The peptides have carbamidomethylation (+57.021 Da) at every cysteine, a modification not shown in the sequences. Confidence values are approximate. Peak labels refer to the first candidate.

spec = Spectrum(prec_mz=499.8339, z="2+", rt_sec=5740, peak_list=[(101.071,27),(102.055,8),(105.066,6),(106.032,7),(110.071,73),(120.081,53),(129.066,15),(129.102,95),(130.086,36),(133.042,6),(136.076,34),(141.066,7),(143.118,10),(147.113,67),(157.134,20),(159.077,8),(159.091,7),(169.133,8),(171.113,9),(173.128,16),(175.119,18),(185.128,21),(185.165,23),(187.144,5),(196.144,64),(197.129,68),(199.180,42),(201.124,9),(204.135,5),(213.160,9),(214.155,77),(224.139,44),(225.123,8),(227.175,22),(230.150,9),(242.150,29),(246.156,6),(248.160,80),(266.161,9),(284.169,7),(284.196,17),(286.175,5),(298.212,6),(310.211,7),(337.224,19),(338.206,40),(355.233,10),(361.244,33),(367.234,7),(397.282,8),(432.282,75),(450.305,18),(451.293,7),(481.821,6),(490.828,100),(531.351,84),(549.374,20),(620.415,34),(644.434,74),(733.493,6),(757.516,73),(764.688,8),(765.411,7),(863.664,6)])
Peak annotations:
ion	m/z
y1	147.11
y2	248.16
y3	361.24
y4	432.28
y5	531.35
y6	644.43
y7	757.52
b2	242.15
b3	355.23
y1-18	129.10
y1-17	130.09
y2-18	230.15
b2-18	224.14
b2-17	225.12
b3-18	337.22
b3-17	338.21
b4-18	450.31
b4-17	451.29
b5-18	549.37
b6-18	620.42
b7-18	733.49
a1	101.07
a2	214.16
p-18^2	490.83
VA-28 internal	143.12
AL-28 internal	157.13
VA internal	171.11
AL internal	185.13
LV-28 internal	185.17
LL-28 internal	199.18
LV internal	213.16
LL internal	227.18
LVA internal	284.20
ALT internal	286.18
LLVA internal	397.28
Peptide: QLLLVALTK
Confidence: 0.99
Mods: none | Molecular formula: C47H87N11O12 | Monoisotopic mass: 997.6536 Da | Precursor error: -0.3 ppm | Matched intensity: 72% | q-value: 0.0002 | Protein: URB2 ribosome biogenesis 2 homolog (S. cerevisiae) (Urb2, E9Q7L1) | Position in protein: 1051-1059 | Organism: Mus musculus | Precursor neutral mass: 997.653 Da

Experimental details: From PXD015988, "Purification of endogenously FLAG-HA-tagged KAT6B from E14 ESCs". The specimen is from Mus musculus. Sample details: strain: E14 embryonic stem cells; material: nuclear extract; genotype: endogenous N-terminal FLAG-HA-tagged Kat6b; treatment: FLAG affinity purification, bait KAT6B; extract: anti-FLAG pull-down eluate, in-gel trypsin digest. Digestion protease: trypsin. Mass spectrometer: Orbitrap Fusion Lumos. Fragmentation method: HCD.